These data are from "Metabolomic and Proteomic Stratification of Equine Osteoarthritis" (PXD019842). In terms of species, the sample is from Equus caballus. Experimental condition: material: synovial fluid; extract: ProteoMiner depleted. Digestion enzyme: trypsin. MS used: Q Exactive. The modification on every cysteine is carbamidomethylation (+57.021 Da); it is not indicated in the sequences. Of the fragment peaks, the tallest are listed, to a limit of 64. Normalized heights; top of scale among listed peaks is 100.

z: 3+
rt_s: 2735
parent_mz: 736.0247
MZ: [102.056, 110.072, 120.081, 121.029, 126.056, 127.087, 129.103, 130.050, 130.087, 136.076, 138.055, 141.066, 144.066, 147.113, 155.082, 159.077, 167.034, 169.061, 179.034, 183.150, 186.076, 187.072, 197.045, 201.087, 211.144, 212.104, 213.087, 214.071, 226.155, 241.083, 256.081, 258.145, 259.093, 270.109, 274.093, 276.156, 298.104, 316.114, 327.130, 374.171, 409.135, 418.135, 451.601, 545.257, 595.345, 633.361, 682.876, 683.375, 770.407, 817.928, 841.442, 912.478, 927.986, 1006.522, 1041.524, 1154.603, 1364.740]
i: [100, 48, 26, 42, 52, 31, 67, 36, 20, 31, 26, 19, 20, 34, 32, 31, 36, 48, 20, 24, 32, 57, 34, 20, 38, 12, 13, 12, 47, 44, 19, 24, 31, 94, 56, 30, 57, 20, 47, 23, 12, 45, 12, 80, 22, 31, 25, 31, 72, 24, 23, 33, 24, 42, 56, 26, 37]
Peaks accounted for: 102.056 a1, 129.103 y1-H2O, 130.087 y1-NH3, 147.113 y1, 159.077 a2, 169.061 b2-H2O, 187.072 b2, 212.104 int(GPG), 258.145 y2-H2O, 270.109 int(PGD), 276.156 y2, 298.104 b3-H2O, 316.114 b3, 327.130 int(GPGD), 545.257 y5, 595.345 int(PLLEAA), 682.876 y13^2, 683.375 y13^2 isotope, 770.407 y7, 841.442 y8, 912.478 y9, 1041.524 y10, 1154.603 y11, 1364.740 y13
Proposed peptides:
* EGEEAGPGDPLLEAAPKPGDEK (confident)
PTMs: none | Molecular formula: C94H148N24O37 | Calculated monoisotopic mass: 2205.0437 Da | Matched intensity: 51% | Bonds covered: 11 of 21 | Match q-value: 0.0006 | Organism: Equus caballus | Neutral mass: 2205.052 Da | Order not fixed by the main ion series: E1-G2, E4-D9, P10-L11, P16-K17, P18-D20